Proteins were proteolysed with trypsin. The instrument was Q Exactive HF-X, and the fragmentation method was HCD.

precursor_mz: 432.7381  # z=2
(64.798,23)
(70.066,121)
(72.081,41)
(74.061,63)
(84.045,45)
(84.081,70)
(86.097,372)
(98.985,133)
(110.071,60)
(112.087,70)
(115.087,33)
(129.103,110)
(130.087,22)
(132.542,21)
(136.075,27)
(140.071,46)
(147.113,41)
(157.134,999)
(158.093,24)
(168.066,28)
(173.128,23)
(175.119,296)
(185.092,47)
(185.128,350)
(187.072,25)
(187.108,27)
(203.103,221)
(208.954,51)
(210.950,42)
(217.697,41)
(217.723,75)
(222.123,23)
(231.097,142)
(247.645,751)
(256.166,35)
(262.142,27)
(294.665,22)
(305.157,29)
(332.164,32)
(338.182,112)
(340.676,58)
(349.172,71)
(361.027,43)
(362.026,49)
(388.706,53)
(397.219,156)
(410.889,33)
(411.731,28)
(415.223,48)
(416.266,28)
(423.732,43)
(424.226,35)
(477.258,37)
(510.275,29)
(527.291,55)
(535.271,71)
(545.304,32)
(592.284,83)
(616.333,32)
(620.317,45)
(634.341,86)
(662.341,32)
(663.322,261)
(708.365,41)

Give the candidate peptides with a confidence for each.
ALADRYR
Confidence in the match: very likely, 90%
Other possibilities: nothing close

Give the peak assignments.
86.10 = imm. L/I; 112.09 = imm. R-NH3; 136.08 = imm. Y; 157.13 = a2; 158.09 = y1-NH3; 175.12 = y1; 185.13 = b2; 187.07 = int(AD); 256.17 = b3; 305.16 = y4++; 332.16 = y5-NH3++; 338.18 = y2; 340.68 = y5++; 388.71 = y6-NH3++; 397.22 = y6++; 423.73 = p-H2O++; 424.23 = p-NH3++; 477.26 = y3-NH3; 527.29 = b5; 592.28 = y4-NH3; 662.34 = y5-H2O; 663.32 = y5-NH3

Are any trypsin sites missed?
The sequence shows 1: after R5.